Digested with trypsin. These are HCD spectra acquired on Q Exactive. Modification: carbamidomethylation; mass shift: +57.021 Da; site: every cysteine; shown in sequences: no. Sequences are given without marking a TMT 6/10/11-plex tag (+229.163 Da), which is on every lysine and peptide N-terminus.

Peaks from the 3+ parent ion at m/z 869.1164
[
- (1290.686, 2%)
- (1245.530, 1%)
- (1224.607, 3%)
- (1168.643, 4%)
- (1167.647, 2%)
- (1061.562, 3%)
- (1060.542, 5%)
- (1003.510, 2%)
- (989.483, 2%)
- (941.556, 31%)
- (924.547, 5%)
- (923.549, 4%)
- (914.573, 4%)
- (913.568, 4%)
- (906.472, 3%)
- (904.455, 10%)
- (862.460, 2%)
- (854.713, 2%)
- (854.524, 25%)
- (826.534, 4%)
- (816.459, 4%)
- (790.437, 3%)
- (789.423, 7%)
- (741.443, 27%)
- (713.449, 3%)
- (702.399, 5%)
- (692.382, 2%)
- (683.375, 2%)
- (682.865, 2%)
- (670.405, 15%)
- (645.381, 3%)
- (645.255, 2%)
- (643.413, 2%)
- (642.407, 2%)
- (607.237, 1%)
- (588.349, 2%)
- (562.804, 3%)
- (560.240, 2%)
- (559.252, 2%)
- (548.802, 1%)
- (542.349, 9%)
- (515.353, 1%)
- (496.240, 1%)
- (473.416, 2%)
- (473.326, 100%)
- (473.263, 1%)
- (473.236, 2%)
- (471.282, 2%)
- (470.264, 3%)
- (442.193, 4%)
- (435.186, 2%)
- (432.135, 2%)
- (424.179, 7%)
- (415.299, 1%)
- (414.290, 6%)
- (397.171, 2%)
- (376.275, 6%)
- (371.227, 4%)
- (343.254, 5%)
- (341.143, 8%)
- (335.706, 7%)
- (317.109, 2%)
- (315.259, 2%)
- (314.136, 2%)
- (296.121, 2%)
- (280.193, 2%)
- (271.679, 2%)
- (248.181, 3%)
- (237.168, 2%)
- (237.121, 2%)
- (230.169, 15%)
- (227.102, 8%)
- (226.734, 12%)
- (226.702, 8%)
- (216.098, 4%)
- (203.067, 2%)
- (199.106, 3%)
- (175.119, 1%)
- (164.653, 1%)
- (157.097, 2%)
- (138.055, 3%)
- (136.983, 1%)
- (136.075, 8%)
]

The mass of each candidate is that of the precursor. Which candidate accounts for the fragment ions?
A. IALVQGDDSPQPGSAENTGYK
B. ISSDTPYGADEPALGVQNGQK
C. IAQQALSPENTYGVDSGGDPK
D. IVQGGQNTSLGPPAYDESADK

Option C, IAQQALSPENTYGVDSGGDPK.

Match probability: 0.99
Interpreted peaks:
ion	m/z
imm. Y	136.075
internal GV	157.097
internal PE-CO	199.106
internal DS	203.067
internal NT	216.098
internal PE	227.102
intact tag	230.169
y2 2+	237.168
internal SPE-H2O	296.121
internal SPE	314.136
a1	315.259
internal DSGG	317.109
internal PEN	341.143
b1	343.254
y1	376.275
b2	414.290
b2 iso1	415.299
internal YGVD	435.186
internal PENT	442.193
y2	473.326
b3	542.349
y3	588.349
a4	642.407
y4	645.381
b4	670.405
y5	702.399
a5	713.449
b5	741.443
y6	789.423
y6 iso1	790.437
a6	826.534
b6	854.524
y7	904.455
a7	913.568
a7 iso1	914.573
b7-H2O	923.549
b7-NH3	924.547
b7	941.556
y8	1003.510
y9	1060.542
y9 iso1	1061.562
b9	1167.647